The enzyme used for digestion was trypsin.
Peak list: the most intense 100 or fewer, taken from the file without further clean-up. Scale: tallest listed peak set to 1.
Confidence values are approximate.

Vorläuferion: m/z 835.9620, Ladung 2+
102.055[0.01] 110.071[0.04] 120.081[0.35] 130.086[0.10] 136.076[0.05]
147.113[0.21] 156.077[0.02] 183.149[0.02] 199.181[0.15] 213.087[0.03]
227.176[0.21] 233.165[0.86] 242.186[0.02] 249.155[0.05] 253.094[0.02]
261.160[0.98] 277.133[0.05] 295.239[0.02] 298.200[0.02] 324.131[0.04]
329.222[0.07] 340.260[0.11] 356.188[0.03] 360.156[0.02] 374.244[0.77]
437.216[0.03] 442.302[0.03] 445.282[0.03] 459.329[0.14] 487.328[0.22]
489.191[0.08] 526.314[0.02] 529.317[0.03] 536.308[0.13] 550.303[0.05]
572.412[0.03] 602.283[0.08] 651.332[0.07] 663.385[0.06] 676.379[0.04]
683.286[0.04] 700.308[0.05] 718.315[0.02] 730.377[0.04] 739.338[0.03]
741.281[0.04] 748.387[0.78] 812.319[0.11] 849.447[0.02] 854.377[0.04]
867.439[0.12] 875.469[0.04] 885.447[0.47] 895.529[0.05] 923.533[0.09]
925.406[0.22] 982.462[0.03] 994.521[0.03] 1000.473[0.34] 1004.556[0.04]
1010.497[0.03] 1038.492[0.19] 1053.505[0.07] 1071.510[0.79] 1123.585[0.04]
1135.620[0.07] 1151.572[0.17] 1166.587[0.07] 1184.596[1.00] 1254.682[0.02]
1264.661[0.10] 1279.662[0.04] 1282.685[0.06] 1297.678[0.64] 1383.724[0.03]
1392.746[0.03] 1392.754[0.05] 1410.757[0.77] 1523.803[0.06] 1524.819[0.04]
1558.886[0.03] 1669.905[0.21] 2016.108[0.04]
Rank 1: FILLLADHPDFELK [0.99]
Modifications: none; Calculated mass: 1669.9079 Da; Bond coverage: 11 of 13; Order taken from the database: F1-I2, E12-L13
Annotation: 147.113: y1 +K; 536.308: y4 +FEL; 651.332: y5 +D; 748.387: y6 +P; 885.447: y7 +H; 1000.473: y8 +D; 1071.510: y9 +A; 1184.596: y10 +L; 1297.678: y11 +L; 1410.757: y12 +L; 261.160: b2 +FI; 374.244: b3 +L; 487.328: b4 +L; 923.533: b8; 1135.620: b10 +PD; 1282.685: b11 +F; 130.086: y1-NH3; 242.186: y2-H2O; 730.377: y6-H2O; 867.439: y7-H2O; 982.462: y8-H2O; 1053.505: y9-H2O; 1166.587: y10-H2O; 1279.662: y11-H2O; 1392.754: y12-H2O; 1264.661: b11-H2O; 233.165: a2; 1254.682: a11; 199.181: int(IL-CO); 213.087: int(PD); 227.176: int(IL); 253.094: int(DH); 324.131: int(ADH); 340.260: int(ILL); 360.156: int(PDF); 437.216: int(LADH); 602.283: int(PDFEL); 102.055: imm(E); 110.071: imm(H); 120.081: imm(F)